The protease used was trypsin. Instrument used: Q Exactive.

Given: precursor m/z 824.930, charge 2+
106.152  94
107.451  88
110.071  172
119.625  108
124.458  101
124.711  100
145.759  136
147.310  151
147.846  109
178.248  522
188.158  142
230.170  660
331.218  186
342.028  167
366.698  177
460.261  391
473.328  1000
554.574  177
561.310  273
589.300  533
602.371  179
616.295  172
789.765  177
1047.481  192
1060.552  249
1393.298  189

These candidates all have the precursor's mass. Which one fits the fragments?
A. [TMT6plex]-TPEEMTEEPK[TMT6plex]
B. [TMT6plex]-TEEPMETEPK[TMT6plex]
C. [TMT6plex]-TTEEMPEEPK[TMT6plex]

Answer B: [TMT6plex]-TEEPMETEPK[TMT6plex]. Matched b and y ions stand at 4 for A, 7 for B and 5 for C.

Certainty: very strong
Peak annotations:
mz,ion
230.170,whole tag
331.218,b1+
460.261,b2+
473.328,y2+
561.310,a3+
589.300,b3+
602.371,y3+
1047.481,b7+
1060.552,y7+